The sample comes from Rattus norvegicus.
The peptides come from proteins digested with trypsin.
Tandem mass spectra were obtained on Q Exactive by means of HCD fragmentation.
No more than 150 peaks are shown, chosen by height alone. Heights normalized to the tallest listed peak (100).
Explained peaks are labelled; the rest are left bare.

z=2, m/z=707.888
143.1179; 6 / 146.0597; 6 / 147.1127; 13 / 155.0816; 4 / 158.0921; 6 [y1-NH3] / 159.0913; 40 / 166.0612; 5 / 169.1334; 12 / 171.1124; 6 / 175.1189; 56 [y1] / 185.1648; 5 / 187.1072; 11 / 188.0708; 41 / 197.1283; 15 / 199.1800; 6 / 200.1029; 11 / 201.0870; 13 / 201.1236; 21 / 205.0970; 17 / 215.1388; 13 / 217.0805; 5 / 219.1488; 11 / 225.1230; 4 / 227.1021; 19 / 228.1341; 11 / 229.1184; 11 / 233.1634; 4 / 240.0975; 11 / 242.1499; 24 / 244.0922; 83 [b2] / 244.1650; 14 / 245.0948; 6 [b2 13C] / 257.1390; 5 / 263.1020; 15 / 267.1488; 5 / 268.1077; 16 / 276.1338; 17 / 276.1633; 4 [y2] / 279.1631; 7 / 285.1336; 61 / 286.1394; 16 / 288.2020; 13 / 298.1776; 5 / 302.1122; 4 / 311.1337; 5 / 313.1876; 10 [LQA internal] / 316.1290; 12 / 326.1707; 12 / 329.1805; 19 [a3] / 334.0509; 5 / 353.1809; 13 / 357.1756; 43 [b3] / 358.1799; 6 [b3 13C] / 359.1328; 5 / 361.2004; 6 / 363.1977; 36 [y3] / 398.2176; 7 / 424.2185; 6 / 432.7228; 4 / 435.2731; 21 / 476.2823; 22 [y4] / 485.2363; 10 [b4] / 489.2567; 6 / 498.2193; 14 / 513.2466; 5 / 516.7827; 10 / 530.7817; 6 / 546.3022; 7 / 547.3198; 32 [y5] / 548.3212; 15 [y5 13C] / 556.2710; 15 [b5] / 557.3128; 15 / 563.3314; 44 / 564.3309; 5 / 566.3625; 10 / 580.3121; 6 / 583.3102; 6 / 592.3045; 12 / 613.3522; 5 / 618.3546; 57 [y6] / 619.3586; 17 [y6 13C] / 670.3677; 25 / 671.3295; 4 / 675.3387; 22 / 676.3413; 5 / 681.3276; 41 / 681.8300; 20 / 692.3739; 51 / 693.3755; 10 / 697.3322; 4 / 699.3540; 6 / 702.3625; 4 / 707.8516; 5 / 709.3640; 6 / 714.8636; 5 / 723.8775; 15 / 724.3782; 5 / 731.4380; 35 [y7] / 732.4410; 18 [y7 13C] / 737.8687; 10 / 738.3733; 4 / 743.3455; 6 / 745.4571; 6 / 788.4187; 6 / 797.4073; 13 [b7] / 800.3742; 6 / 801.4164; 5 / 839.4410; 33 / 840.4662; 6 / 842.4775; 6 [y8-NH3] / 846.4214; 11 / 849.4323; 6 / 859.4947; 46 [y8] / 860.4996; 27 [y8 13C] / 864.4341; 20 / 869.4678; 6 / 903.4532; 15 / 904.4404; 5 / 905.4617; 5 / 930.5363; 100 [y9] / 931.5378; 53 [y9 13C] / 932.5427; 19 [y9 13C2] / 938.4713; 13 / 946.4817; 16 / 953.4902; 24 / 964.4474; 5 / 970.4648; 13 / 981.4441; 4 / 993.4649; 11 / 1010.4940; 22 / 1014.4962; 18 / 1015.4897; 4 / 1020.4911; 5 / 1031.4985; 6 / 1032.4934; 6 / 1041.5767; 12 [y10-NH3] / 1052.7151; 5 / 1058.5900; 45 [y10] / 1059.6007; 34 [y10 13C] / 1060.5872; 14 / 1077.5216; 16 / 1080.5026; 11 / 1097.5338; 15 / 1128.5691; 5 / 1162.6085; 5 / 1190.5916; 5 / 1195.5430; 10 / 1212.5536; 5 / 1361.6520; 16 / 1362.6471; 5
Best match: (+43.01)-AELQAQLAALSTR
Probability: 0.85
Mods: carbamylation on the N-terminus | Formula: C59H103N19O21 | Monoisotopic mass: 1413.7576 Da | Explained intensity: 37% | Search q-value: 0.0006 | Measured neutral mass: 1413.761 Da | Order not fixed by the main ion series: A1-E2